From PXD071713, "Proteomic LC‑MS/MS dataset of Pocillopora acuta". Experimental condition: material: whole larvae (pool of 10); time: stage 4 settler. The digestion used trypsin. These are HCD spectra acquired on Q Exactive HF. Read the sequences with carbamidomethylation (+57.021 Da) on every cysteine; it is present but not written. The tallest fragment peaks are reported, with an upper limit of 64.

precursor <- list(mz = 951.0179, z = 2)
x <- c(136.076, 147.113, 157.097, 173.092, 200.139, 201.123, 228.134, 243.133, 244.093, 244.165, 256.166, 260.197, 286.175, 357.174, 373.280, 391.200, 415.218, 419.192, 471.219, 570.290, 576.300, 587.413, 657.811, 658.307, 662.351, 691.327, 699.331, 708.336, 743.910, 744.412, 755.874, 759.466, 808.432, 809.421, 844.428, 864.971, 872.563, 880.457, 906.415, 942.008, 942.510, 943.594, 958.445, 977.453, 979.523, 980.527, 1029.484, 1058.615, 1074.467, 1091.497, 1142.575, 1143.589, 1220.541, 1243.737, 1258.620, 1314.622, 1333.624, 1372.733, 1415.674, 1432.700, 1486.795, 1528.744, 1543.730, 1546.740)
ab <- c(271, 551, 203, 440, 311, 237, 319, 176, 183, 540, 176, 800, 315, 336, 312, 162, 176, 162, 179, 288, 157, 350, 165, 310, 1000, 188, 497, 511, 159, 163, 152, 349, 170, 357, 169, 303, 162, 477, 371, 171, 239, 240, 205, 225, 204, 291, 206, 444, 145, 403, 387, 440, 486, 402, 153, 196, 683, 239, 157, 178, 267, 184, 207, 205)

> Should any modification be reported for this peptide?
No.

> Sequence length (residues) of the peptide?
It contains 18 residues.

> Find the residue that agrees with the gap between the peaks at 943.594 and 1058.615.
Between the peaks lies a gap of 115.021, matching aspartate (D), for which the residue mass is 115.027.

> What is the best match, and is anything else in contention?
1) TALENEGKDALGDTLIIK (near certain, 99%)

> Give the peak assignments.
y(2) (260.197) | y(1) (147.113) | b(14)²⁺ (708.336) | b(14)-H2O²⁺ (699.331) | y(10) (1058.615) | b(2) (173.092) | y(12) (1243.737) | b(11) (1142.575) | y(5) (587.413) | y(7) (759.466) | internal-LEN (357.174) | b(3) (286.175) | y(3) (373.280) | b(6) (658.307) | y(16)²⁺ (864.971) | y(14) (1486.795) | y(9) (943.594) | prec-NH3²⁺ (942.510) | b(10) (1029.484) | b(9) (958.445) | b(13) (1314.622) | b(15) (1528.744) | internal-EN (244.093) | b(9)-NH3²⁺ (471.219) | internal-LE (243.133) | b(4) (415.218) | prec-H2O²⁺ (942.008) | y(15)²⁺ (808.432) | b(13)²⁺ (657.811) | y(14)²⁺+i (744.412) | y(14)²⁺ (743.910) | b(14) (1415.674) | b(15)-H2O²⁺ (755.874)
Probable co-eluting peptide: GVVTGNNDYVAFPTGYPK (2+, m/z 949.97): b(2) (157.097) | y(2) (244.165) | b(3) (256.166) | y(6) (662.351) | y(7) (809.421) | y(8) (880.457) | y(9) (979.523)